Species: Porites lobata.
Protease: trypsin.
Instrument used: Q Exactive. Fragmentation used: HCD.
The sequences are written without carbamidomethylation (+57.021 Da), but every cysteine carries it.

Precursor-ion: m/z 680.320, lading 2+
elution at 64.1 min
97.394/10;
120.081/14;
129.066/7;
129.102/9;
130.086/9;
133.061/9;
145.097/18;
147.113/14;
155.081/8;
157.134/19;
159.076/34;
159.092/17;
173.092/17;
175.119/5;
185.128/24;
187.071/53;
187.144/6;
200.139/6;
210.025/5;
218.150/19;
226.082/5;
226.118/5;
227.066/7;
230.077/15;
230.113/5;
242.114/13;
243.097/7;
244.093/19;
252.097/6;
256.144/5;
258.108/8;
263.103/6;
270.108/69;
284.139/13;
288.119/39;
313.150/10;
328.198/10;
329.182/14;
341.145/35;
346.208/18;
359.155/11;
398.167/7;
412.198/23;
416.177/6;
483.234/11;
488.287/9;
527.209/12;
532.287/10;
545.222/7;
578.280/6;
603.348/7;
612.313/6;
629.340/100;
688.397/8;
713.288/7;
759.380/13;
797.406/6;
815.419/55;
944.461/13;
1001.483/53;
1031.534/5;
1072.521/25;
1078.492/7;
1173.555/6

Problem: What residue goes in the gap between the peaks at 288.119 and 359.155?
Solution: Observed difference: 71.036. Matching residue: alanine (A). Residue mass: 71.037.

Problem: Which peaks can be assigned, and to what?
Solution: 147.113 y1; 218.150 y2; 346.208 y3; 532.287 y4; 629.340 y5; 815.419 y6; 944.461 y7; 1001.483 y8; 1072.521 y9; 187.071 b2; 288.119 b3; 359.155 b4; 416.177 b5; 545.222 b6; 129.102 y1-H2O; 130.086 y1-NH3; 200.139 y2-H2O; 328.198 y3-H2O; 329.182 y3-NH3; 612.313 y5-NH3; 578.280 y10-H2O^2+; 270.108 b3-H2O; 341.145 b4-H2O; 398.167 b5-H2O; 527.209 b6-H2O; 713.288 b7-H2O; 159.076 a2; 129.066 int(AG); 145.097 int(AT-CO); 155.081 int(AT-H2O); 173.092 int(AT); 230.113 int(TAG); 256.144 int(WP-CO); 258.108 int(AGE); 284.139 int(WP); 412.198 int(PWQ); 483.234 int(PWQA); 159.092 immonium W

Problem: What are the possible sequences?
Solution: DATAGEWPWQAK (99%)

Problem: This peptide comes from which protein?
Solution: Peptidase S1 domain-containing protein (PLOB_00016571, A0ABN8MUU0), residues 69 to 80.

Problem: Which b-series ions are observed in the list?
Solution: b2, b3, b4, b5 and b6.

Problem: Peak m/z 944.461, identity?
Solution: The identity of the m/z 944.461 peak is y7: the last 7 residues (EWPWQAK), charge 1+.

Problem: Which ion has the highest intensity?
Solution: The ion observed at m/z 629.340 is y5. It represents the last 5 residues (PWQAK), charge 1+.